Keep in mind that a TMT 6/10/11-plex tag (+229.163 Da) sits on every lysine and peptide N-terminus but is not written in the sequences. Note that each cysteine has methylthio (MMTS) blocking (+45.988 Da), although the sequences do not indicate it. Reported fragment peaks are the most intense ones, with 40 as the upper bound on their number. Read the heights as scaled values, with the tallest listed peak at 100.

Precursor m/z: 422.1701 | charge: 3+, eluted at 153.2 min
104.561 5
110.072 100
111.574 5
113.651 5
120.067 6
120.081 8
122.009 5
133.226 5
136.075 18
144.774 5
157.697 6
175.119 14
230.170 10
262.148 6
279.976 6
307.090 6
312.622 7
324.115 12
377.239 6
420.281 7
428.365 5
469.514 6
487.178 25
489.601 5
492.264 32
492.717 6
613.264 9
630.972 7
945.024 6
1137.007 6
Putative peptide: FDCHYCR - 0.99
Modifications: only the fixed ones; Calculated mass: 1263.4860 Da; Error: +1.9 ppm; Matched intensity: 71%; Bond coverage: 6 of 6; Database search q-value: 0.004; Organism: Oryctolagus cuniculus; Neutral mass: 1263.488 Da; Residues whose order the peaks leave open: none
Peak identities:
mz,ion
175.12,y1
324.12,y2
487.18,y3
312.62,y4++
377.24,b1
492.26,b2
307.09,y2-NH3
613.26,a3
110.07,imm H
120.08,imm F
136.08,imm Y
230.17,cleaved tag

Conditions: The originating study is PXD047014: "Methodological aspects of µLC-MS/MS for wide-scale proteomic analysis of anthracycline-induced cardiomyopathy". This sample is of Oryctolagus cuniculus origin. The study tests whether microflow LC-MS/MS can replace nanoflow LC-MS/MS for deep TMT-based proteomics, applied to rabbit left ventricular myocardium from severe daunorubicin-induced cardiomyopathy. Three daunorubicin-treated and three saline control rabbits were TMT-labelled, pooled, and analysed after 1D or 2D (high-pH fractionation) separation. Experimental condition: strain: New Zealand White; material: left ventricular myocardium; tmt channels: daunorubicin-treated and saline control, 3 animals each. Protease: trypsin. Mass spectrometer: Q Exactive. Fragmentation method: HCD.